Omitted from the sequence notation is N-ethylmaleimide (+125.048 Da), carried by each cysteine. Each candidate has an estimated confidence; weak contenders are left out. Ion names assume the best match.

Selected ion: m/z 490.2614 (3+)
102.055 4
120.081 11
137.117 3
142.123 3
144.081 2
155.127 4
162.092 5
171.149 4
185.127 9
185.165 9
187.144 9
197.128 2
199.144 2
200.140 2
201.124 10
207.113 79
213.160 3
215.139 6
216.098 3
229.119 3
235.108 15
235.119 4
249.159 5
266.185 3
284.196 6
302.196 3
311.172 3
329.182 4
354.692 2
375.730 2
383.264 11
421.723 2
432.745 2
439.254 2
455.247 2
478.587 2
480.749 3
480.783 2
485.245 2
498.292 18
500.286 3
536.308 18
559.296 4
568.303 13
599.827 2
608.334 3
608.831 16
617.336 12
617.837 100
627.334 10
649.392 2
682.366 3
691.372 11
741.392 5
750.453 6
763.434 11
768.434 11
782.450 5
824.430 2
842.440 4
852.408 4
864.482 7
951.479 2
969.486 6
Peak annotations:
mz,ion
185.127,y1 +R[Label:13C(6)15N(4)]
284.196,y2 +V
383.264,y3 +V
498.292,y4 +D
627.334,y5 +E
969.486,y9
485.245,y9 2+
568.303,y10 2+ +R[Label:13C(6)15N(4)]
617.837,y11 2+ +V
691.372,y12 2+ +F
235.108,b2 +SF
500.286,b4 +VR[Label:13C(6)15N(4)]
741.392,b7 +PSG
842.440,b8 +T
421.723,b8 2+
266.185,y2-H2O
951.479,y9-H2O
559.296,y10-H2O 2+
608.831,y11-H2O 2+
682.366,y12-H2O 2+
824.430,b8-H2O
207.113,a2
171.149,internal-VV-CO
199.144,internal-VV
102.055,immonium E
120.081,immonium F
Best candidate: SFVR[Label:13C(6)15N(4)]PSGTEDVVR[Label:13C(6)15N(4)]
Probability correct: 0.99
Next best: nothing close
PTMs: a heavy SILAC label on R4 and a heavy SILAC label on R13
Share of listed intensity explained: 66%
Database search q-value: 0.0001
From protein: Phosphoacetylglucosamine mutase (nst, Q9VTZ4)
Stretches of unproven order: P5-G7

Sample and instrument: Taxonomy: Drosophila melanogaster. Sample conditions: strain: S2R+; material: cells; silac mix: Hakai knockdown (heavy) vs lacZ control knockdown (light), forward. Protease for the digest: trypsin. MS instrument: Q Exactive Plus | fragmentation: HCD.